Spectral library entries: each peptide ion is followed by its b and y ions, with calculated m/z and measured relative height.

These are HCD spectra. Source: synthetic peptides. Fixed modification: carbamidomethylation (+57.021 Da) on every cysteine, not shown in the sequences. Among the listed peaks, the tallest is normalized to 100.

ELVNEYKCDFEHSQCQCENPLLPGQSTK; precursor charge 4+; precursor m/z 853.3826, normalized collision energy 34
147.113 Th / 3 (y1)
243.134 Th / 16 (b2)
248.160 Th / 3 (y2)
309.166 Th / 9 (y6++)
335.193 Th / 7 (y3)
342.202 Th / 3 (b3)
463.251 Th / 2 (y4)
470.777 Th / 6 (y9++)
520.273 Th / 9 (y5)
585.288 Th / 4 (b5)
617.325 Th / 100 (y6)
730.409 Th / 32 (y7)
743.300 Th / 1 (b17+++)
748.351 Th / 2 (b6)
782.840 Th / 1 (b12++)
826.357 Th / 2 (b13++)
843.493 Th / 5 (y8)
890.386 Th / 4 (b14++)
940.546 Th / 19 (y9)
970.401 Th / 6 (b15++)
1034.430 Th / 8 (b16++)
1151.504 Th / 2 (b9)
1178.967 Th / 3 (b18++)
1235.989 Th / 5 (b19++)

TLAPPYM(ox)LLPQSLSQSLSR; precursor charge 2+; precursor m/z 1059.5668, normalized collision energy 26
175.119 Th / 1 (y1)
215.139 Th / 2 (b2)
262.151 Th / 1 (y2)
286.176 Th / 2 (b3)
375.235 Th / 1 (y3)
383.229 Th / 1 (b4)
462.267 Th / 1 (y4)
480.282 Th / 1 (b5)
590.326 Th / 1 (y5)
643.345 Th / 1 (b6)
677.358 Th / 2 (y6)
738.398 Th / 1 (y13++)
790.380 Th / 2 (b7)
868.456 Th / 1 (y15++)
877.474 Th / 1 (y8)
903.464 Th / 2 (b8)
916.982 Th / 100 (y16++)
952.501 Th / 12 (y17++)
1005.532 Th / 1 (y9)
1009.043 Th / 1 (y18++)
1016.549 Th / 7 (b9)
1102.585 Th / 15 (y10)
1113.601 Th / 1 (b10)
1215.669 Th / 2 (y11)
1241.660 Th / 1 (b11)
1328.753 Th / 2 (y12)
1441.776 Th / 1 (b13)
1475.789 Th / 1 (y13)
1638.852 Th / 1 (y14)
1735.905 Th / 1 (y15)
1832.958 Th / 1 (y16)

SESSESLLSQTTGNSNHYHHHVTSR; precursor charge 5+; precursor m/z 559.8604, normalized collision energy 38
175.119 Th / 34 (y1)
217.082 Th / 100 (b2)
300.167 Th / 49 (y5++)
304.114 Th / 25 (b3)
363.199 Th / 39 (y3)
368.696 Th / 27 (y6++)
391.146 Th / 12 (b4)
437.226 Th / 21 (y7++)
462.267 Th / 47 (y4)
515.907 Th / 16 (y13+++)
518.757 Th / 13 (y8++)
520.189 Th / 7 (b5)
549.589 Th / 21 (y14+++)
583.272 Th / 22 (y15+++)
587.287 Th / 27 (y9++)
599.326 Th / 95 (y5)
607.221 Th / 13 (b6)
644.308 Th / 18 (y10++)
687.824 Th / 19 (y11++)
736.385 Th / 66 (y6)
744.846 Th / 16 (y12++)
773.356 Th / 75 (y13++)
823.880 Th / 46 (y14++)
873.444 Th / 43 (y7)
874.404 Th / 51 (y15++)
1036.507 Th / 24 (y8)

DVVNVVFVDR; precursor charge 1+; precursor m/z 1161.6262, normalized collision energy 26
175.119 Th / 100 (y1)
290.146 Th / 3 (y2)
428.214 Th / 7 (b4)
527.282 Th / 18 (b5)
626.351 Th / 12 (b6)
635.351 Th / 4 (y5)
773.419 Th / 12 (b7)
872.488 Th / 9 (b8)
1046.599 Th / 61 (y9)

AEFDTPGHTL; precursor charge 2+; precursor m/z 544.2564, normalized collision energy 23
132.102 Th / 2 (y1)
201.087 Th / 85 (b2)
233.150 Th / 3 (y2)
262.645 Th / 1 (y5++)
313.169 Th / 3 (y6++)
348.155 Th / 12 (b3)
370.208 Th / 3 (y3)
427.230 Th / 3 (y4)
444.217 Th / 30 (y8++)
463.182 Th / 9 (b4)
478.709 Th / 4 (b9++)
508.738 Th / 3 (y9++)
524.283 Th / 74 (y5)
564.230 Th / 21 (b5)
625.330 Th / 35 (y6)
740.357 Th / 41 (y7)
855.363 Th / 2 (b8)
887.426 Th / 100 (y8)
956.411 Th / 1 (b9)
1016.468 Th / 2 (y9)

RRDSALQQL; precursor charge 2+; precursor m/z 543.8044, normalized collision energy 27
132.102 Th / 7 (y1)
260.160 Th / 24 (y2)
293.656 Th / 4 (b5++)
313.210 Th / 10 (b2)
350.198 Th / 12 (b6++)
388.219 Th / 12 (y3)
414.228 Th / 58 (b7++)
428.236 Th / 44 (b3)
478.257 Th / 100 (b8++)
501.303 Th / 7 (y4)
515.268 Th / 10 (b4)
586.306 Th / 4 (b5)
659.372 Th / 15 (y6)
699.390 Th / 12 (b6)
827.448 Th / 12 (b7)
930.500 Th / 5 (y8)